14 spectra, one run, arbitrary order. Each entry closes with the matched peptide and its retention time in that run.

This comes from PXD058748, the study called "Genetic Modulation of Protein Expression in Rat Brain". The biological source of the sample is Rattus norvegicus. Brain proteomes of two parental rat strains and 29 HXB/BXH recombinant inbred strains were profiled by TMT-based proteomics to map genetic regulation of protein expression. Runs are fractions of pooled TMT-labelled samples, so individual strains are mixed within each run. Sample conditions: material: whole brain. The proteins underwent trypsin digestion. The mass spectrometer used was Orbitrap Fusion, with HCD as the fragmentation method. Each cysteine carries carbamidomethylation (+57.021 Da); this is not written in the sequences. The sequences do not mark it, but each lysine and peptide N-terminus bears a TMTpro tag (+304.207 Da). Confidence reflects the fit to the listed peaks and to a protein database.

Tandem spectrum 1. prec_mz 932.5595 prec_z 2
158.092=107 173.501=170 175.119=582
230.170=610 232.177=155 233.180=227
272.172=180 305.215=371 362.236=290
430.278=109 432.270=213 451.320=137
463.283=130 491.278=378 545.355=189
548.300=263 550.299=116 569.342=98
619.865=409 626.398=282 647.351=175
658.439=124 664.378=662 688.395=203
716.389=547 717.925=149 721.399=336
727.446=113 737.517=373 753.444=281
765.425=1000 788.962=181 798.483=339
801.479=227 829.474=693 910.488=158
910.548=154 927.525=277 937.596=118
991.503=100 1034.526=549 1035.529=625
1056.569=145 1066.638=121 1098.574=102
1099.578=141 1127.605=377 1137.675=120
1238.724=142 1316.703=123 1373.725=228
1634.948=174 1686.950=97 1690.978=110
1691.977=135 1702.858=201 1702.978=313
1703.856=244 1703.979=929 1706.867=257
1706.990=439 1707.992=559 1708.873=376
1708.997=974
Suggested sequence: KAEEATPVAALR (almost certain)
Fragment annotation: 175.119 (y1) | 430.278 (y4) | 626.398 (y6) | 727.446 (y7) | 798.483 (y8) | 927.525 (y9) | 1056.569 (y10) | 1127.605 (y11) | 737.517 (b1) | 937.596 (b3) | 1066.638 (b4) | 1137.675 (b5) | 1238.724 (b6) | 619.865 (b6++) | 717.925 (b8++) | 753.444 (b9++) | 788.962 (b10++) | 158.092 (y1-NH3) | 305.215 (intact tag)
Likely interfering peptide: GEGPAIPGDTPPPTPR, 2+, precursor 932.00. Ions: 272.172 (y2) | 491.278 (b2) | 548.300 (b3) | 664.378 (y6) | 716.389 (b5) | 765.425 (y7) | 829.474 (b6) | 1034.526 (y10) | 1098.574 (b9)
RT (min): 37.7

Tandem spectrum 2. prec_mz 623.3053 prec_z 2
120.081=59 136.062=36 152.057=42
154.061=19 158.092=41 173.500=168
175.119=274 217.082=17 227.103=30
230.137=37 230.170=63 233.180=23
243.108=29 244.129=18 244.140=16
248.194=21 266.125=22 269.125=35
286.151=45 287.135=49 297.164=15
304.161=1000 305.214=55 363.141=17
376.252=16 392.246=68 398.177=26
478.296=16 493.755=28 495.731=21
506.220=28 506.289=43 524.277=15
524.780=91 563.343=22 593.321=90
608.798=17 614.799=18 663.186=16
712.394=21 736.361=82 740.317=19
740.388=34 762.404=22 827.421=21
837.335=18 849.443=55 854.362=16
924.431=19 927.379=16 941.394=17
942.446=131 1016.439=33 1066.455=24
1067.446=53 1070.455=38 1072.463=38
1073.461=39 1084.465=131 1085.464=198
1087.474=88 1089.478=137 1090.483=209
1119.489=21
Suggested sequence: SNSFSDER (almost certain)
Fragment annotation: 175.119 (y1) | 304.161 (y2) | 506.220 (y4) | 740.317 (y6) | 854.362 (y7) | 392.246 (b1) | 506.289 (b2) | 593.321 (b3) | 740.388 (b4) | 827.421 (b5) | 942.446 (b6) | 158.092 (y1-NH3) | 286.151 (y2-H2O) | 287.135 (y2-NH3) | 837.335 (y7-NH3) | 924.431 (b6-H2O) | 478.296 (a2) | 712.394 (a4) | 120.081 (immonium F) | 305.214 (intact tag)
RT (min): 15.8

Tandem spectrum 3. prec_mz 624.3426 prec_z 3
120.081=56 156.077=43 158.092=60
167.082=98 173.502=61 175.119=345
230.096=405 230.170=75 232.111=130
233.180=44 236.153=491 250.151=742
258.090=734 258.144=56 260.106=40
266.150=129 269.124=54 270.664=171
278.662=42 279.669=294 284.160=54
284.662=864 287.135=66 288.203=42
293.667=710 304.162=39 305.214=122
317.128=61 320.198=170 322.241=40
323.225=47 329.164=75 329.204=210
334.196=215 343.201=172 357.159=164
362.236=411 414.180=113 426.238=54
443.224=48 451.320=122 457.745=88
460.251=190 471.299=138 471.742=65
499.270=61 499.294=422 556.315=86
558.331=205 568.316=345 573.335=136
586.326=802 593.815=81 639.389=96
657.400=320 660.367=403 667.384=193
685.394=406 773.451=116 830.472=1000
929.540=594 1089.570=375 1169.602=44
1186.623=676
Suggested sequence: GHSVPCVGLSIGVER (almost certain)
Fragment annotation: 175.119 (y1) | 304.162 (y2) | 460.251 (y4) | 573.335 (y5) | 660.367 (y6) | 773.451 (y7) | 830.472 (y8) | 929.540 (y9) | 1089.570 (y10) | 1186.623 (y11) | 593.815 (y11++) | 362.236 (b1) | 499.294 (b2) | 250.151 (b2++) | 586.326 (b3) | 293.667 (b3++) | 685.394 (b4) | 343.201 (b4++) | 471.742 (b6++) | 158.092 (y1-NH3) | 287.135 (y2-NH3) | 443.224 (y4-NH3) | 1169.602 (y11-NH3) | 568.316 (b3-H2O) | 284.662 (b3-H2O++) | 667.384 (b4-H2O) | 334.196 (b4-H2O++) | 471.299 (a2) | 558.331 (a3) | 657.400 (a4) | 230.096 (PC-CO internal) | 232.111 (CV-CO internal) | 258.090 (PC internal) | 258.144 (GLS internal) | 260.106 (CV internal) | 266.150 (SVP-H2O internal) | 284.160 (SVP internal) | 317.128 (CVG internal) | 357.159 (VPC internal) | 414.180 (PCVG internal) | 305.214 (intact tag)
RT (min): 53.6

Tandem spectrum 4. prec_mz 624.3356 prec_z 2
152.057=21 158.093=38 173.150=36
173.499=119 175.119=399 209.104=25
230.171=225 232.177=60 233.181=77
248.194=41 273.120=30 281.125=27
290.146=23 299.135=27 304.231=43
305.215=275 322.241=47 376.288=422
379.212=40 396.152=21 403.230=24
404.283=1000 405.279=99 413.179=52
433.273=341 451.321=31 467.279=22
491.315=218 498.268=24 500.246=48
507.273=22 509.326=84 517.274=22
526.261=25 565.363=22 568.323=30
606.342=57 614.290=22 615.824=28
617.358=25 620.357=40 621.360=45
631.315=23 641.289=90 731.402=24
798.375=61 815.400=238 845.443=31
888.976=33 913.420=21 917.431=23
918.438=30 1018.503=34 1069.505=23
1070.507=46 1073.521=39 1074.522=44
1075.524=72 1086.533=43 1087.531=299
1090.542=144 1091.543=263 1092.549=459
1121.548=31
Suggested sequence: QPSNNLDR (almost certain)
Fragment annotation: 175.119 (y1) | 290.146 (y2) | 403.230 (y3) | 517.274 (y4) | 631.315 (y5) | 815.400 (y7) | 433.273 (b1) | 617.358 (b3) | 731.402 (b4) | 845.443 (b5) | 158.093 (y1-NH3) | 273.120 (y2-NH3) | 500.246 (y4-NH3) | 614.290 (y5-NH3) | 798.375 (y7-NH3) | 405.279 (a1) | 615.824 (precursor-NH3++) | 281.125 (PSN-H2O internal) | 299.135 (PSN internal) | 413.179 (PSNN internal) | 526.261 (PSNNL internal) | 641.289 (PSNNLD internal) | 305.215 (intact tag)
RT (min): 14.0

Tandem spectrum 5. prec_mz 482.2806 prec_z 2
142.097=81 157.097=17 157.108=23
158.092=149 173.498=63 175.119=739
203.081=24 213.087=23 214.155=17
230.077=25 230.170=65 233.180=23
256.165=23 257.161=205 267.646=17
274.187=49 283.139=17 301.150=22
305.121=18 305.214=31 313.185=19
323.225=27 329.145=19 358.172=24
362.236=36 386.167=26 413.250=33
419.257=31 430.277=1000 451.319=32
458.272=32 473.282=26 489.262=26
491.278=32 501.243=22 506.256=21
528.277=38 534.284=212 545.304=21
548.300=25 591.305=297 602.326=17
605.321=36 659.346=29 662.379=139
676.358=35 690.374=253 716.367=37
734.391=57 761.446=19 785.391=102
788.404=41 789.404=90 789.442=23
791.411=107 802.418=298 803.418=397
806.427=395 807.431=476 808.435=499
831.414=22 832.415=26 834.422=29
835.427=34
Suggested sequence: GGDGVVR (almost certain)
Fragment annotation: 175.119 (y1) | 274.187 (y2) | 430.277 (y4) | 545.304 (y5) | 602.326 (y6) | 362.236 (b1) | 419.257 (b2) | 534.284 (b3) | 591.305 (b4) | 690.374 (b5) | 789.442 (b6) | 157.108 (y1-H2O) | 158.092 (y1-NH3) | 257.161 (y2-NH3) | 413.250 (y4-NH3) | 528.277 (y5-NH3) | 662.379 (a5) | 761.446 (a6) | 157.097 (GV internal) | 230.077 (GDG internal) | 256.165 (GVV internal) | 329.145 (GDGV internal) | 305.214 (intact tag)
RT (min): 13.9

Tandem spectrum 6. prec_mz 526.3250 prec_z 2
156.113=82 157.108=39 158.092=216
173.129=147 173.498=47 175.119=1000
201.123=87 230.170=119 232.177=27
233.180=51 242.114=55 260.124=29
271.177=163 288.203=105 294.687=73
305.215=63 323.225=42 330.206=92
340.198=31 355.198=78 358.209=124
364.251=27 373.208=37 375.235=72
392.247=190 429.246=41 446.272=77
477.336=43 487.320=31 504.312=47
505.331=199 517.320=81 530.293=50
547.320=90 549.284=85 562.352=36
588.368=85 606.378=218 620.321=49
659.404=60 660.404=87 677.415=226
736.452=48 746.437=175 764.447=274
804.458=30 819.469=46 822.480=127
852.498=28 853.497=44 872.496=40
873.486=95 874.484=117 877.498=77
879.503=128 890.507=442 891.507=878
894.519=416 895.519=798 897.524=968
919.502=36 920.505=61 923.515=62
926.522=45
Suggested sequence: SITASLR (highly likely); SLTASLR (less likely)
The sequence fits with Ile and with Leu.
Fragment annotation under the best match: 175.119 (y1) | 288.203 (y2) | 375.235 (y3) | 446.272 (y4) | 547.320 (y5) | 660.404 (y6) | 392.247 (b1) | 505.331 (b2) | 606.378 (b3) | 677.415 (b4) | 764.447 (b5) | 157.108 (y1-H2O) | 158.092 (y1-NH3) | 271.177 (y2-NH3) | 358.209 (y3-NH3) | 429.246 (y4-NH3) | 530.293 (y5-NH3) | 487.320 (b2-H2O) | 588.368 (b3-H2O) | 659.404 (b4-H2O) | 746.437 (b5-H2O) | 364.251 (a1) | 477.336 (a2) | 736.452 (a5) | 517.320 (precursor-H2O++) | 242.114 (TAS-H2O internal) | 260.124 (TAS internal) | 373.208 (ITAS internal) | 305.215 (intact tag)
RT (min): 31.8

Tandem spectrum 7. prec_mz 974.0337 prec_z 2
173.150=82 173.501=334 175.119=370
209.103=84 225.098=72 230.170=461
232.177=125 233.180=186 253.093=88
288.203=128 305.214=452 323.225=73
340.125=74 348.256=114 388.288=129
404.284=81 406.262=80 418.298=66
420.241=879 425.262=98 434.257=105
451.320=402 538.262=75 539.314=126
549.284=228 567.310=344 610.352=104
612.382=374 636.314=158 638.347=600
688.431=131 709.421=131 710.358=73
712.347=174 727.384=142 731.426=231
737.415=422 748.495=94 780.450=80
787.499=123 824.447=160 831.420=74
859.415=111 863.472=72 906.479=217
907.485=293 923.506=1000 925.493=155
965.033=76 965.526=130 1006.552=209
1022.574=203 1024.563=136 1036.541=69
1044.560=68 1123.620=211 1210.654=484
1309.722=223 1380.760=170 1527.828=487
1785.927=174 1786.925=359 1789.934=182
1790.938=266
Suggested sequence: DFAVSTVPVSGASHLR (almost certain)
Fragment annotation: 175.119 (y1) | 288.203 (y2) | 425.262 (y3) | 727.384 (y7) | 923.506 (y9) | 1022.574 (y10) | 1123.620 (y11) | 1210.654 (y12) | 1309.722 (y13) | 1380.760 (y14) | 1527.828 (y15) | 420.241 (b1) | 567.310 (b2) | 638.347 (b3) | 737.415 (b4) | 824.447 (b5) | 925.493 (b6) | 1024.563 (b7) | 710.358 (y7-NH3) | 906.479 (y9-NH3) | 907.485 (b6-H2O) | 1006.552 (b7-H2O) | 539.314 (a2) | 610.352 (a3) | 709.421 (a4) | 965.033 (precursor-H2O++) | 965.526 (precursor-NH3++) | 225.098 (SH internal) | 305.214 (intact tag)
RT (min): 54.9

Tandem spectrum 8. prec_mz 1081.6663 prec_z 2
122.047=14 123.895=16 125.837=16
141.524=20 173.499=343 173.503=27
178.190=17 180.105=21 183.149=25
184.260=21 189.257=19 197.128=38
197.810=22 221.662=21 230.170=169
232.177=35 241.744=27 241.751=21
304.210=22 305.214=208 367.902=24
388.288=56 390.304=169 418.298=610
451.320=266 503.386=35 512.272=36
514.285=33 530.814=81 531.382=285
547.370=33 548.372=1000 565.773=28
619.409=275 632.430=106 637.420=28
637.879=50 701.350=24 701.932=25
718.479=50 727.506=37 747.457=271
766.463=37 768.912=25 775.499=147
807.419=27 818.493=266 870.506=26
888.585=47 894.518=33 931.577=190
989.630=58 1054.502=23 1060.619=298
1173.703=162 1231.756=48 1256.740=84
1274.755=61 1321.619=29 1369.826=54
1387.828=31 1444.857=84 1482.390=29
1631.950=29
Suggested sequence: LLTDALELTLGVAPK (almost certain)
Fragment annotation: 451.320 (y1) | 548.372 (y2) | 619.409 (y3) | 718.479 (y4) | 775.499 (y5) | 888.585 (y6) | 989.630 (y7) | 1231.756 (y9) | 1631.950 (y13) | 418.298 (b1) | 531.382 (b2) | 632.430 (b3) | 747.457 (b4) | 818.493 (b5) | 931.577 (b6) | 1060.619 (b7) | 1173.703 (b8) | 1274.755 (b9) | 1387.828 (b10) | 1444.857 (b11) | 1256.740 (b9-H2O) | 1369.826 (b10-H2O) | 390.304 (a1) | 503.386 (a2) | 305.214 (intact tag)
RT (min): 105.4

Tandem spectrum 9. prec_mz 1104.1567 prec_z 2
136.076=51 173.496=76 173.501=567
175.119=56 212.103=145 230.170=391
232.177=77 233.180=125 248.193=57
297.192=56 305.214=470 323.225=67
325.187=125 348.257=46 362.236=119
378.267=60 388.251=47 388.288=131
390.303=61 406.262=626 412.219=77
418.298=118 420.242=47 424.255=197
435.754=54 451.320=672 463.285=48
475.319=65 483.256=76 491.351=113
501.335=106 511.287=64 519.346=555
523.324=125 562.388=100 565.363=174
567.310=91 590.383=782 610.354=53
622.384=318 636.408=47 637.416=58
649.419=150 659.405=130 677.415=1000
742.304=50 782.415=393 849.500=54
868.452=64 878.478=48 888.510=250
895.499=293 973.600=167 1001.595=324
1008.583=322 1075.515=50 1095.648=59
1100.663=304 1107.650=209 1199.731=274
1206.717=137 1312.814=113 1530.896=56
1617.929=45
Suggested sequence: TLASPNIVVILCGNK (almost certain)
Fragment annotation: 451.320 (y1) | 565.363 (y2) | 622.384 (y3) | 782.415 (y4) | 895.499 (y5) | 1008.583 (y6) | 1107.650 (y7) | 1206.717 (y8) | 1530.896 (y11) | 1617.929 (y12) | 406.262 (b1) | 519.346 (b2) | 590.383 (b3) | 677.415 (b4) | 888.510 (b6) | 1001.595 (b7) | 1100.663 (b8) | 1199.731 (b9) | 1312.814 (b10) | 878.478 (y5-NH3) | 501.335 (b2-H2O) | 659.405 (b4-H2O) | 378.267 (a1) | 491.351 (a2) | 562.388 (a3) | 649.419 (a4) | 973.600 (a7) | 1095.648 (precursor-NH3++) | 212.103 (PN internal) | 325.187 (PNI internal) | 412.219 (SPNI internal) | 424.255 (PNIV internal) | 523.324 (PNIVV internal) | 636.408 (PNIVVI internal) | 305.214 (intact tag)
RT (min): 94.0

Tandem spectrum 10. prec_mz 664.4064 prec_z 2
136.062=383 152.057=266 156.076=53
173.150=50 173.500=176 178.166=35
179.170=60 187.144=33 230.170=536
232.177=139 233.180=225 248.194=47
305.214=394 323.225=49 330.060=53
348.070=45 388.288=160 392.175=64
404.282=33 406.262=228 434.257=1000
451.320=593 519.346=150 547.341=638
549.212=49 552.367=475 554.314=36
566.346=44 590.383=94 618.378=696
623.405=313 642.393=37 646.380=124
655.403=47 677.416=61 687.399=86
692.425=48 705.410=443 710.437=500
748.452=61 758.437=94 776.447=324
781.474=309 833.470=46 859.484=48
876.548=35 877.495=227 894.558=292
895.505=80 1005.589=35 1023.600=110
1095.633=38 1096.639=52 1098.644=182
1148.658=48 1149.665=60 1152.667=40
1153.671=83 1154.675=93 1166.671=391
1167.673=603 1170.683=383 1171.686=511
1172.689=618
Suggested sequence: ELASATK (almost certain)
Fragment annotation: 451.320 (y1) | 552.367 (y2) | 623.405 (y3) | 710.437 (y4) | 781.474 (y5) | 894.558 (y6) | 434.257 (b1) | 547.341 (b2) | 618.378 (b3) | 705.410 (b4) | 776.447 (b5) | 877.495 (b6) | 692.425 (y4-H2O) | 876.548 (y6-H2O) | 687.399 (b4-H2O) | 758.437 (b5-H2O) | 859.484 (b6-H2O) | 406.262 (a1) | 519.346 (a2) | 590.383 (a3) | 677.416 (a4) | 748.452 (a5) | 655.403 (precursor-H2O++) | 305.214 (intact tag)
RT (min): 28.1

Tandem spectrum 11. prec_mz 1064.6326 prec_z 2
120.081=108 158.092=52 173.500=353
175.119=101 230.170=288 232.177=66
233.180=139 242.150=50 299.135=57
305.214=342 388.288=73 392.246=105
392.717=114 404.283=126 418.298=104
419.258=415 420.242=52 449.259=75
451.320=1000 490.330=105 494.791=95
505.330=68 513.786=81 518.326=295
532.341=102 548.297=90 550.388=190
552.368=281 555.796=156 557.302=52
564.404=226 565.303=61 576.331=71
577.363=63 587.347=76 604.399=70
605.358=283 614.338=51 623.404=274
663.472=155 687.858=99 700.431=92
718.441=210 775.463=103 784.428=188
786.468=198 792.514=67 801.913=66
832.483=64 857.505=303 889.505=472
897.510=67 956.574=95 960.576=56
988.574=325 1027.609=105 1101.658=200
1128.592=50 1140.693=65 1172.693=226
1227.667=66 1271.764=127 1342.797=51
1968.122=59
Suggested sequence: NVSLGNVLAVAYATK (almost certain)
Fragment annotation: 451.320 (y1) | 552.368 (y2) | 623.404 (y3) | 786.468 (y4) | 857.505 (y5) | 956.574 (y6) | 1027.609 (y7) | 1140.693 (y8) | 419.258 (b1) | 518.326 (b2) | 605.358 (b3) | 718.441 (b4) | 775.463 (b5) | 889.505 (b6) | 988.574 (b7) | 1101.658 (b8) | 1172.693 (b9) | 1271.764 (b10) | 1342.797 (b11) | 587.347 (b3-H2O) | 700.431 (b4-H2O) | 490.330 (a2) | 577.363 (a3) | 960.576 (a7) | 242.150 (AVA internal) | 305.214 (intact tag)
RT (min): 95.0

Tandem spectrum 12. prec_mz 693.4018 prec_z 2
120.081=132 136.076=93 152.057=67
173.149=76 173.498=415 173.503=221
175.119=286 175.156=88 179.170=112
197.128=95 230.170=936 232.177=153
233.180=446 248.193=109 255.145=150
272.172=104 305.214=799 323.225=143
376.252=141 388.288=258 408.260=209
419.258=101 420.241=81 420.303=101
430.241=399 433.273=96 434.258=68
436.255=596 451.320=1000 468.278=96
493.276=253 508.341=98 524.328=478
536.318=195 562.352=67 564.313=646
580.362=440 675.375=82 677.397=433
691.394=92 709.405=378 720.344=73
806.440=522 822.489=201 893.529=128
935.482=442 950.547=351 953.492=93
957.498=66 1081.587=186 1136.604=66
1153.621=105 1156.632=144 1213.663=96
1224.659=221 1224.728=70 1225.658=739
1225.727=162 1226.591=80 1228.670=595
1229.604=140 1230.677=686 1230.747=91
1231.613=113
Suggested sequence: MGALEEK (almost certain)
Fragment annotation: 451.320 (y1) | 580.362 (y2) | 709.405 (y3) | 822.489 (y4) | 893.529 (y5) | 950.547 (y6) | 436.255 (b1) | 493.276 (b2) | 564.313 (b3) | 677.397 (b4) | 806.440 (b5) | 935.482 (b6) | 562.352 (y2-H2O) | 691.394 (y3-H2O) | 408.260 (a1) | 536.318 (a3) | 305.214 (intact tag)
RT (min): 43.9

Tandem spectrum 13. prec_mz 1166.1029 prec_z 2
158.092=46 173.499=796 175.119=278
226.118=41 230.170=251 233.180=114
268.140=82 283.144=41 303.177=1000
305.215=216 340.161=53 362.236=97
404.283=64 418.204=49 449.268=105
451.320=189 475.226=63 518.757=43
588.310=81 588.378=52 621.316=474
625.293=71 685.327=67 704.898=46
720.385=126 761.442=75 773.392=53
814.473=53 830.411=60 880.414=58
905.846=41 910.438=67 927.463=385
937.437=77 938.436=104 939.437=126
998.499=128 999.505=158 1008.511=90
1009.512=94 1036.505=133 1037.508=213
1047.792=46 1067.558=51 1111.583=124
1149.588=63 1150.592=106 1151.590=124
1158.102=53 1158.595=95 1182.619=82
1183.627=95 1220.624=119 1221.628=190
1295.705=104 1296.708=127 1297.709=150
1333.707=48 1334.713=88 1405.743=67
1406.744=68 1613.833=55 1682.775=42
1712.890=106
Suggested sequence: GSGDVCGVLALAPGANLGDGAR (almost certain)
Fragment annotation: 175.119 (y1) | 303.177 (y3) | 418.204 (y4) | 475.226 (y5) | 588.310 (y6) | 773.392 (y8) | 830.411 (y9) | 927.463 (y10) | 998.499 (y11) | 1111.583 (y12) | 1182.619 (y13) | 1295.705 (y14) | 362.236 (b1) | 449.268 (b2) | 621.316 (b4) | 720.385 (b5) | 880.414 (b6) | 937.437 (b7) | 1036.505 (b8) | 1149.588 (b9) | 1220.624 (b10) | 1333.707 (b11) | 158.092 (y1-NH3) | 685.327 (y7-NH3) | 910.438 (y10-NH3) | 1008.511 (a8) | 226.118 (APG internal) | 340.161 (PGAN internal) | 305.215 (intact tag) | 999.505 (y11 isotope) | 1009.512 (a8 isotope) | 1183.627 (y13 isotope) | 1296.708 (y14 isotope) | 1297.709 (y14 2nd isotope)
RT (min): 81.5

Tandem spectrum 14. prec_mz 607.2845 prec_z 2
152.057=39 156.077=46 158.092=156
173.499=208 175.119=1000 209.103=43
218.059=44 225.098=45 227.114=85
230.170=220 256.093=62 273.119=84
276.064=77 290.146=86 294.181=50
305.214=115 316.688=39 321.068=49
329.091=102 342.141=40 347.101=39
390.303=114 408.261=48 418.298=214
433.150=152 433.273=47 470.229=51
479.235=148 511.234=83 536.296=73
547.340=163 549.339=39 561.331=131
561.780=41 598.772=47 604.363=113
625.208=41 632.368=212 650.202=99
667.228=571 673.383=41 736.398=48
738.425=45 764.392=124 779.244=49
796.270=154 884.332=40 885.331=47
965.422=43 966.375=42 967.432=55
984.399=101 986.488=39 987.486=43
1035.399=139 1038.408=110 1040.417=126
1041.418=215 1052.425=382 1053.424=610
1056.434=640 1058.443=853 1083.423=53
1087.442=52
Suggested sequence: IEGCCDR (almost certain)
Fragment annotation: 175.119 (y1) | 290.146 (y2) | 667.228 (y5) | 796.270 (y6) | 418.298 (b1) | 547.340 (b2) | 604.363 (b3) | 764.392 (b4) | 158.092 (y1-NH3) | 273.119 (y2-NH3) | 433.150 (y3-NH3) | 650.202 (y5-NH3) | 779.244 (y6-NH3) | 390.303 (a1) | 736.398 (a4) | 598.772 (precursor-NH3++) | 329.091 (EGC-H2O internal) | 347.101 (EGC internal) | 305.214 (intact tag)
RT (min): 16.0